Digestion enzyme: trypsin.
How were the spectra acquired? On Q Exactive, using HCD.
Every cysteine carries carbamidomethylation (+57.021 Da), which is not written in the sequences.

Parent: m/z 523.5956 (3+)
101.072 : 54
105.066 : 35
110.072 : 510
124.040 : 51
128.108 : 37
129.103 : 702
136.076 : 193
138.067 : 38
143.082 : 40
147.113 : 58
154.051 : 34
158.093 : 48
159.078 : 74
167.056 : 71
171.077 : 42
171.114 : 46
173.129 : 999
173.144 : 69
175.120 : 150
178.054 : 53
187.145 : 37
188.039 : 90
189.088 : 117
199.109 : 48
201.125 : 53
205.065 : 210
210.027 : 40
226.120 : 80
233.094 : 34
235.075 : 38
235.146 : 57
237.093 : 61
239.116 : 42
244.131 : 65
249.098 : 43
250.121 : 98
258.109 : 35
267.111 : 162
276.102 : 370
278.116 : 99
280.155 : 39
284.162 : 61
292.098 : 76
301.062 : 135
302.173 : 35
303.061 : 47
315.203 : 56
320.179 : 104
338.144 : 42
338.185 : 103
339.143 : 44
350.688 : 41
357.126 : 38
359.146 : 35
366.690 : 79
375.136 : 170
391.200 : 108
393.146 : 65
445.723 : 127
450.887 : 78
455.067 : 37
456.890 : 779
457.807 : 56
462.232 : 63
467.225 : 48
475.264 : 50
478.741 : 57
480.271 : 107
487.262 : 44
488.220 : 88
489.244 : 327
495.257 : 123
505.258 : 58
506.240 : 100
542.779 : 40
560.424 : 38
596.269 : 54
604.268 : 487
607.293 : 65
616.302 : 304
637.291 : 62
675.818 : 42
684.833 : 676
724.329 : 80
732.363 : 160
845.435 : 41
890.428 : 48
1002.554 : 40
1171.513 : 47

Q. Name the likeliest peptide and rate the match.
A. {"SIHEEQLKDGQER": 0.99}

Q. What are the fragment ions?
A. [(173.129, "a(2)"), (456.890, "y(11)+++"), (684.833, "y(11)++"), (110.072, "Imm-H"), (604.268, "y(5)"), (489.244, "y(4)"), (616.302, "y(10)++"), (267.111, "internal-HE"), (732.363, "y(6)"), (175.120, "y(1)"), (338.185, "b(3)"), (724.329, "b(6)"), (366.690, "y(6)++"), (607.293, "y(10)-H2O++"), (244.131, "internal-KD"), (478.741, "y(8)-NH3++"), (101.072, "Imm-Q"), (596.269, "b(5)"), (201.125, "b(2)"), (158.093, "y(1)-NH3"), (467.225, "b(4)"), (487.262, "y(8)++"), (249.098, "internal-HE-H2O"), (675.818, "y(11)-H2O++"), (239.116, "internal-HE-CO"), (845.435, "y(7)"), (542.779, "y(9)-H2O++"), (258.109, "internal-EQ")]